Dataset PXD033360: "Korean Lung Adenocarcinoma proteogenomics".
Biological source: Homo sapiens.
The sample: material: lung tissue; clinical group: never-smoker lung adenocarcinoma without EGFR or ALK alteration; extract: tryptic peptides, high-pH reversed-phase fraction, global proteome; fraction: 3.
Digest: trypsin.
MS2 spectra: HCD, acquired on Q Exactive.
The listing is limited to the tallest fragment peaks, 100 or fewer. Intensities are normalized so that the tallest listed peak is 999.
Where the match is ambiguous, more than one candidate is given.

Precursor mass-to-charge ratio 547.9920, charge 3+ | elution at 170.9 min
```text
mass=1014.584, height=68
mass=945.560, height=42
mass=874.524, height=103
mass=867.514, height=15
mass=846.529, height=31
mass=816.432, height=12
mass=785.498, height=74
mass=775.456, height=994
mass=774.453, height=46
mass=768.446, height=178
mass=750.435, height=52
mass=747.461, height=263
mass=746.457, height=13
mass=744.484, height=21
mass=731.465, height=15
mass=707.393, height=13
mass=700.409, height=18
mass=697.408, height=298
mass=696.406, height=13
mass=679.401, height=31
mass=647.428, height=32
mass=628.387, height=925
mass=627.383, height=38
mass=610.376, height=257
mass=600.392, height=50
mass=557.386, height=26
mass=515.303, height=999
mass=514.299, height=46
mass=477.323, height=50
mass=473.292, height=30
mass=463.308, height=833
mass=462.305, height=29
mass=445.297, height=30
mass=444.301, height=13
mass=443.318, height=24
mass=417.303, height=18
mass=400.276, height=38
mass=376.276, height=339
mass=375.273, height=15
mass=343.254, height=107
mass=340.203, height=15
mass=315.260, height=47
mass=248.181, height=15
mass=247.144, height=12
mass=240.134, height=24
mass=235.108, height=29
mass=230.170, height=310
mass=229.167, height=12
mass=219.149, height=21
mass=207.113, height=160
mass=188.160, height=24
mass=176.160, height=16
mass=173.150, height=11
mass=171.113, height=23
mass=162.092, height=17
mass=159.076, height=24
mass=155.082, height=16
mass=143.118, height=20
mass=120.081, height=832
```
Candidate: (+229.16)-IGDLFVASFSK(+229.16)
Chance of being right: 0.99
Also possible: none found
Modifications: a TMT 6/10/11-plex tag on the N-terminus and a TMT 6/10/11-plex tag on K11 | Elemental formula: C72[13C]8H126N14[15N]2O20 | Matched intensity: 91% | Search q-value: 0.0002 | Protein: Rho guanine nucleotide exchange factor 10-like protein (ARHGEF10L, Q9HCE6) | Taxon: Homo sapiens | Precursor neutral mass: 1640.954 Da | Stretches of unproven order: none
Fragment matches:
* 120.08 = immonium F
* 143.12 = int(VA-CO)
* 159.08 = int(AS)
* 171.11 = int(VA)
* 207.11 = int(SF-CO)
* 219.15 = int(FV-CO)
* 230.17 = tag ion
* 235.11 = int(SF)
* 247.14 = int(FV)
* 315.26 = a1
* 340.20 = y4-H2O 2+
* 343.25 = b1
* 376.28 = y1
* 400.28 = b2
* 445.30 = y2-H2O
* 463.31 = y2
* 515.30 = b3
* 600.39 = a4
* 610.38 = y3
* 628.39 = b4
* 679.40 = y4-H2O
* 697.41 = y4
* 747.46 = a5
* 750.44 = y5-H2O
* 768.45 = y5
* 775.46 = b5
* 846.53 = a6
* 867.51 = y6
* 874.52 = b6
* 945.56 = b7
* 1014.58 = y7